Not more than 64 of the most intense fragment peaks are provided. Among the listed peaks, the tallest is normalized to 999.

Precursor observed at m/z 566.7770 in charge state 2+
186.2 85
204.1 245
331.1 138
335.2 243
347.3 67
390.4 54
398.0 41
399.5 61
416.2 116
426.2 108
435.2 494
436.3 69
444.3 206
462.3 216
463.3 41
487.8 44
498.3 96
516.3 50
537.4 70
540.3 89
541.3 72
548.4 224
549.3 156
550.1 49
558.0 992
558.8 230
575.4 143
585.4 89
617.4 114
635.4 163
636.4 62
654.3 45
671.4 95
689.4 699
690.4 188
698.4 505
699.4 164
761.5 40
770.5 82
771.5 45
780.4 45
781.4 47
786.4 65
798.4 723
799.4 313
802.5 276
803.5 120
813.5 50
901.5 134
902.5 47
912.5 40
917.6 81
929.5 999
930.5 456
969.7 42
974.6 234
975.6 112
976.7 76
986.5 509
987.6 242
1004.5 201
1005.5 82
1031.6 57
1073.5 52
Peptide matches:
#1 RYDISYMGK: 0.99
Modifications: none
Elemental formula: C50H77N13O15S
Observed mass: 1131.539 Da
Order not shown by the fragments: R1-Y2
Assigned peaks: y2-H2O at 186.2 | y2 at 204.1 | y3 at 335.2 | b3 at 435.2 | b3 iso1 at 436.3 | y4 at 498.3 | b4 at 548.4 | precursor-H2O^2 at 558.0 | y5 at 585.4 | b5-H2O at 617.4 | b5 at 635.4 | b5 iso1 at 636.4 | y6 at 698.4 | y6 iso1 at 699.4 | b6-H2O at 780.4 | b6-NH3 at 781.4 | b6 at 798.4 | b6 iso1 at 799.4 | y7 at 813.5 | a7 at 901.5 | b7-NH3 at 912.5 | b7 at 929.5 | b7 iso1 at 930.5 | b8 at 986.5 | b8 iso1 at 987.6

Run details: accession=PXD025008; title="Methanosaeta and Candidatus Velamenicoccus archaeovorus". Differential ultracentrifugation (10 000 S and 100 S), protein extraction, SDS-PAGE with 10 slices per lane, in-gel trypsin digestion, C18 ZipTip cleanup, Easy-nLC II nano-HPLC with LTQ Orbitrap Velos MS/MS. Sample details: run type: fraction series; organism: Methanosaeta and Candidatus Velamenicoccus archaeovorus (enrichment culture); material: cells; medium: methanogenic medium with limonene as carbon source; fraction: gel slice 10. Digestion enzyme: trypsin. The mass spectrometer used was LTQ Orbitrap Velos, with CID as the fragmentation method. Fragment m/z values are accurate only to about 0.5.